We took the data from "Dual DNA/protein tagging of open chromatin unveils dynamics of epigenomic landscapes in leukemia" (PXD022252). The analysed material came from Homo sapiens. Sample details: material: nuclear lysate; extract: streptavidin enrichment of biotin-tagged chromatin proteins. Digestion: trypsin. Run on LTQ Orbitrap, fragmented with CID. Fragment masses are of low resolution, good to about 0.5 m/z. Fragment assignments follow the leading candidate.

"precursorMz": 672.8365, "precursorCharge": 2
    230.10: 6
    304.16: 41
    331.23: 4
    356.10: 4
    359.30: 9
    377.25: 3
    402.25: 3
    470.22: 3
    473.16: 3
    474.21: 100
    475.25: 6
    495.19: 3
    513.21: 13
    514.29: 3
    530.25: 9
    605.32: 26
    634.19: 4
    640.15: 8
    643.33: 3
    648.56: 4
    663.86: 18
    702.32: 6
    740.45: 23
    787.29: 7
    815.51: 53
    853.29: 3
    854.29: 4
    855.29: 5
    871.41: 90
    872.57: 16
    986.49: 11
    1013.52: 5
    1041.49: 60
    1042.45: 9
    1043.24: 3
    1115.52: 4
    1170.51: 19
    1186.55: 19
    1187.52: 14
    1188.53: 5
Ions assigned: 474.21 b2, 871.41 y7, 1041.49 b7, 815.51 b5, 304.16 y2, 605.32 b3, 740.45 y6, 1170.51 b8, 663.86 p-18^2, 872.57 y7+i, 513.21 y4-17, 986.49 y8, 359.30 b1, 1042.45 b7+i, 530.25 y4, 475.25 b2+i, 702.32 b4, 1013.52 a7, 331.23 a1, 643.33 y5, 514.29 y4-17+i
Likeliest peptide: [+229.1629]-EDMPLPEER (99%)
Mods: a TMT 6/10/11-plex tag on the N-terminus
Precursor mass error: -0.7 ppm
Bond coverage: 7 of 8
Observed mass: 1343.658 Da
Residues the ladder does not order: P6-E7